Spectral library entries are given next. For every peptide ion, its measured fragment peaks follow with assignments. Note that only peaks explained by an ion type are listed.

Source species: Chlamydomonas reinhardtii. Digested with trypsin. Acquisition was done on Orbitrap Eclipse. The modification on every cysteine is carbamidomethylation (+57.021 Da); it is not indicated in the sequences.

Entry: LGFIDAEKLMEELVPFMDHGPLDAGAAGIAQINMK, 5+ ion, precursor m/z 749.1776
171.113|6 "b2"
185.128|2 "int. IA"
200.103|9 "int. AQ"
259.091|3 "int. EE"
278.153|6 "y2"
313.186|4 "int. IAQ"
318.181|10 "b3"
344.178|5 "y6-NH3^2"
352.691|10 "y6^2"
370.208|3 "int. GIAQ"
392.196|20 "y3"
403.271|8 "a4"
409.234|6 "y7^2"
431.266|5 "b4"
473.263|4 "y9^2"
505.280|24 "y4"
546.291|3 "b5"
616.311|9 "y5-NH3"
624.321|3 "b11^2"
624.822|3 "b11^2+i"
633.338|32 "y5"
687.349|6 "y6-NH3"
688.841|24 "b12^2"
704.375|100 "y6"
745.383|24 "b13^2"
794.917|24 "b14^2"
795.419|27 "b14^2+i"
817.459|14 "y7"
866.759|3 "b23^3"
909.444|12 "b25^3"
933.123|4 "b26^3"
945.518|17 "y9"
987.550|6 "b9"
1077.527|5 "y21^2"
1118.589|5 "b10"
1247.630|3 "b11"
1299.636|4 "b23^2"
1376.676|12 "b12"
1463.209|6 "b28^2"
1489.759|8 "b13"
1490.763|8 "b13+i"
1588.829|13 "b14"
Estimated probability: 99%

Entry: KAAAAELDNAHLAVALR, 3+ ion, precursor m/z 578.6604
172.144|4 "a2"
175.119|26 "y1"
182.128|4 "b2-H2O"
183.113|9 "b2-NH3"
185.128|4 "int. LA"
200.139|12 "b2"
201.087|10 "int. AE"
214.119|28 "int. AAA"
223.156|6 "int. HL-CO"
251.151|8 "int. HL"
253.166|8 "b3-H2O"
254.150|10 "b3-NH3"
271.177|13 "b3"
272.124|10 "int. AAE"
285.156|11 "int. AAAA"
288.203|8 "y2"
314.218|5 "a4"
325.187|5 "b4-NH3"
342.213|16 "b4"
343.161|9 "int. LDN"
359.240|31 "y3"
390.248|37 "y7^2"
413.251|8 "b5"
414.198|8 "int. LDNA"
425.767|11 "y8^2"
458.309|26 "y4"
482.788|42 "y9^2"
529.346|99 "y5"
540.302|17 "y10^2"
542.294|5 "b6"
546.776|42 "b11^2"
572.658|13 "precursor-H2O^3"
572.985|91 "precursor-NH3^3"
596.844|33 "y11^2"
603.318|27 "b12^2"
638.836|14 "b13^2"
642.430|100 "y6"
652.359|8 "y12-H2O^2"
661.365|20 "y12^2"
688.370|9 "b14^2"
696.884|53 "y13^2"
723.889|7 "b15^2"
732.402|39 "y14^2"
753.378|4 "b8-NH3"
759.411|9 "y15-NH3^2"
767.920|82 "y15^2"
770.404|21 "b8"
779.488|63 "y7"
794.928|8 "y16-NH3^2"
803.439|73 "y16^2"
850.526|20 "y8"
884.448|12 "b9"
955.484|42 "b10"
964.568|27 "y9"
1079.596|51 "y10"
1192.680|29 "y11"
1321.724|14 "y12"
Estimated probability: 99%

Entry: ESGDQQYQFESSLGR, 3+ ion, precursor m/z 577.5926
158.092|4 "y1-NH3"
175.119|6 "y1"
199.071|10 "b2-H2O"
201.123|4 "int. SL"
217.082|4 "b2"
232.140|28 "y2"
244.093|4 "int. DQ"
249.123|8 "int. FE-CO"
257.124|4 "int. QQ"
277.118|13 "int. FE"
292.129|22 "int. QY"
301.114|5 "int. GDQ"
345.224|18 "y3"
364.150|4 "int. FES"
371.120|15 "b4-H2O"
388.147|9 "int. SGDQ"
389.130|4 "b4"
389.198|7 "y7-H2O^2"
398.203|9 "y7^2"
420.189|5 "int. QQY"
432.256|31 "y4"
453.227|6 "y8-H2O^2"
499.178|15 "b5-H2O"
501.277|5 "y5-H2O"
517.188|4 "b5"
519.288|100 "y5"
627.237|20 "b6-H2O"
630.320|12 "y6-H2O"
645.247|28 "b6"
648.331|61 "y6"
777.389|5 "y7-H2O"
790.300|11 "b7-H2O"
795.399|79 "y7"
808.311|10 "b7"
906.432|8 "y8-NH3"
907.434|9 "y8-NH3+i"
918.358|5 "b8-H2O"
923.457|14 "y8"
936.370|18 "b8"
937.372|19 "b8+i"
Estimated probability: 99%

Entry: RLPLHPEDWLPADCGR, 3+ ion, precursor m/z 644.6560
309.198|11 "b5^2"
338.147|37 "y6^2"
342.130|13 "int. PED"
392.171|12 "y3"
422.245|13 "b7^2"
479.759|60 "b8^2"
480.330|17 "b4"
572.799|31 "b9^2"
578.234|12 "y5"
617.388|56 "b5"
629.340|28 "b10^2"
641.291|9 "int. PEDWL"
658.290|33 "y11^2"
675.288|100 "y6"
788.371|19 "y7"
974.449|14 "y8"
1089.477|10 "y9"
1257.674|11 "b10"
Estimated probability: 99%